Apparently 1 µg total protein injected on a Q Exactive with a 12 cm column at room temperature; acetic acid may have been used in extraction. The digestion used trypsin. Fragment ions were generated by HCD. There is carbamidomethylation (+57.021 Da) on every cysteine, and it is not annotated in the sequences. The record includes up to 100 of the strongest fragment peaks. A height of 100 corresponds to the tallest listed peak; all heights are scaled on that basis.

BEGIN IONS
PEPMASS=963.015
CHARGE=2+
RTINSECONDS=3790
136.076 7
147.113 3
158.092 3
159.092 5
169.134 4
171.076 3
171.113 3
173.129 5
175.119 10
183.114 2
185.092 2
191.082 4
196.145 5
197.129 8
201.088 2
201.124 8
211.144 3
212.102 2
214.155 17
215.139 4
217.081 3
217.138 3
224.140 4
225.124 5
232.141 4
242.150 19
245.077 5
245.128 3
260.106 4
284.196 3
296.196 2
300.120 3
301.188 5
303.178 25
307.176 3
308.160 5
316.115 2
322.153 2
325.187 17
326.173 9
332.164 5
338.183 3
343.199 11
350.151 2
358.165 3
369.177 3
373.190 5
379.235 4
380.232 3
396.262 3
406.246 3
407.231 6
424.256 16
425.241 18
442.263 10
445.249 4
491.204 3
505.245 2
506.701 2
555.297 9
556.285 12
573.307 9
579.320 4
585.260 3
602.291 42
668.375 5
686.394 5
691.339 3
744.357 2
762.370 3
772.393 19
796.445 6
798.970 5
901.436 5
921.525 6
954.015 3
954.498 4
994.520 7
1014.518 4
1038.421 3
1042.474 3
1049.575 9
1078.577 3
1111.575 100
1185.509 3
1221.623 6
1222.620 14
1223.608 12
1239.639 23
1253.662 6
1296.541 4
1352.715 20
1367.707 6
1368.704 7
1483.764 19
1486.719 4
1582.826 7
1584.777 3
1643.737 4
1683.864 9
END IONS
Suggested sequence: QITVMLQPLEGIPSDAGR
Reliability: high
Mods: none
Chemical formula: C83H141N23O27S
Monoisotopic mass: 1924.0088 Da
Matched intensity: 72%
Bond coverage: 14 of 17
Observed mass: 1924.015 Da
Stretches of unproven order: Q1-I2, G11-I12, S14-D15
Assigned peaks: {"y11": 1111.575, "y6": 602.291, "y3": 303.178, "y12": 1239.639, "y13": 1352.715, "y14": 1483.764, "y8": 772.393, "b2": 242.150, "b4-NH3": 425.241, "b3-H2O": 325.187, "a2": 214.155, "b4-H2O": 424.256, "y12-NH3": 1222.620, "y11++": 556.285, "b3": 343.199, "b4": 442.263, "y1": 175.119, "b5-H2O": 555.297, "b3-NH3": 326.173, "b5": 573.307, "y16": 1683.864, "int IT-H2O": 197.129, "int TV": 201.124, "y15": 1582.826, "y12-H2O": 1221.623, "b7-H2O": 796.445, "y9": 901.436, "int TV-CO": 173.129, "int MLQ": 373.190, "int TVM": 332.164, "b6": 686.394, "b6-H2O": 668.375, "b2-NH3": 225.124, "y10": 1014.518, "precursor-NH3++": 954.498, "int IT": 215.139, "int ITVM": 445.249, "b2-H2O": 224.140, "y2": 232.141, "int PL": 211.144, "int PSD": 300.120, "int GI": 171.113, "y6-NH3": 585.260, "y1-NH3": 158.092, "precursor-H2O++": 954.015, "int TV-H2O": 183.114, "y5": 505.245, "int PS": 185.092}